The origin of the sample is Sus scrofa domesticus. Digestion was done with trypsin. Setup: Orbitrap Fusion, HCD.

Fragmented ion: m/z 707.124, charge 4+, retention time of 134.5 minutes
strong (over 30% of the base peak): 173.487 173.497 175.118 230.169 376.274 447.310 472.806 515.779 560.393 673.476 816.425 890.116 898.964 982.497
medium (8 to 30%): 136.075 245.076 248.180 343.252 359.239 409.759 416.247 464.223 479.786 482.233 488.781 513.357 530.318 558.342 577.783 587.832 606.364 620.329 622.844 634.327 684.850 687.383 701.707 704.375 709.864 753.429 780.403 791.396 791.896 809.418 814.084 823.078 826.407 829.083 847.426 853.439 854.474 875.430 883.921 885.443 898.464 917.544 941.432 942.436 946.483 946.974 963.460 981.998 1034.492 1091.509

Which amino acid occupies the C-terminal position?
Arginine, symbol R.

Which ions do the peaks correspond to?
175.118 y1, 359.239 y3, 472.806 y6^2, 530.318 y7^2, 587.832 y8^2, 709.864 y10^2, 791.396 y11^2, 898.464 y13^2, 343.252 b1, 513.357 b3, 515.779 b7^2, 622.844 b9^2, 704.375 b10^2, 826.407 b12^2, 883.921 b13^2, 941.432 b14^2, 823.078 b17^3, 946.974 y14-H2O^2, 558.342 internal-K[TMT6plex]EA, 687.383 internal-DDVK[TMT6plex], 136.075 imm Y, 230.169 whole tag, 791.896 y11^2+i, 898.964 y13^2+i

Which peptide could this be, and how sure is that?
#1 [TMT6plex]-LGLMRDDTIYEDDDVK[TMT6plex]EAIR - very strong, 99%

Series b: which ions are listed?
b1, b3, b7, b9, b10, b12, b13, b14 and b17.

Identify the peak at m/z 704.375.
m/z 704.375 = b10^2; the first 10 residues (LGLMRDDTIY), charge 2+.